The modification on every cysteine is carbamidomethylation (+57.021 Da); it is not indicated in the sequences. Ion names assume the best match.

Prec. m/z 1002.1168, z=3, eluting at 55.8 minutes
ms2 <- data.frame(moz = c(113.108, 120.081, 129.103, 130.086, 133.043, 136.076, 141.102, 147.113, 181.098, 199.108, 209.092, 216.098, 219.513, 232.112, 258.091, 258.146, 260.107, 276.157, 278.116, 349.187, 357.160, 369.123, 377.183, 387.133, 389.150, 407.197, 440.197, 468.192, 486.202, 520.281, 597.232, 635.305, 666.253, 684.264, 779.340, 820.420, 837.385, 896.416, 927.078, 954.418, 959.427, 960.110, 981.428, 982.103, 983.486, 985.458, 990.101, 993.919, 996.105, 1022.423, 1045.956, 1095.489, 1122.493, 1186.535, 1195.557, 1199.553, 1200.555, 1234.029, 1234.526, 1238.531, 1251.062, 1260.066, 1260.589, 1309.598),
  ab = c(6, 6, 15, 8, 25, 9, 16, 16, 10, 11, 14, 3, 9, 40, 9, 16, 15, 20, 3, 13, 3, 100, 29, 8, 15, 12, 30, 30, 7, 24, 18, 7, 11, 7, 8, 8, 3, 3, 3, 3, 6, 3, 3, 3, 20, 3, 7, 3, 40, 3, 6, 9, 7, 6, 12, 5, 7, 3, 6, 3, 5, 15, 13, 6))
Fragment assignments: 147.113 = y1 | 276.157 = y2 | 407.197 = y3 | 520.281 = y4 | 635.305 = y5 | 820.420 = y7 | 983.486 = y8 | 1045.956 = y17²⁺ | 1095.489 = y18²⁺ | 1195.557 = y20²⁺ | 1260.066 = y21²⁺ | 1309.598 = y22²⁺ | 387.133 = b3 | 486.202 = b4 | 129.103 = y1-H2O | 130.086 = y1-NH3 | 258.146 = y2-H2O | 993.919 = y16-NH3²⁺ | 1186.535 = y20-H2O²⁺ | 1251.062 = y21-H2O²⁺ | 209.092 = b2-H2O | 369.123 = b3-H2O | 468.192 = b4-H2O | 597.232 = b5-H2O | 684.264 = b6-H2O | 896.416 = b8-H2O | 1234.029 = b21-H2O²⁺ | 1234.526 = b21-NH3²⁺ | 199.108 = a2 | 996.105 = precursor-H2O³⁺ | 216.098 = int(SQ) | 232.112 = int(CV-CO) | 258.091 = int(PC) | 260.107 = int(CV) | 349.187 = int(YGK) | 357.160 = int(PCV) | 377.183 = int(FQT) | 389.150 = int(CVE) | 120.081 = imm(F) | 133.043 = imm(C(cam)) | 136.076 = imm(Y)
Match: EPCVESLVSQYFQTVTDYGKDLMEK, carrying a potassium ion in place of a proton (+37.956 Da) at an undetermined site - fairly high, 90%
Protein match: Apolipoprotein A-II (APOA2, P02652)
Protein positions: 27-51

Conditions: The biological source of the sample is Homo sapiens. Recorded for this sample: material: HDL from plasma; clinical group: healthy control (potential kidney donor). Enzymatic digestion was performed using trypsin. MS used: Q Exactive.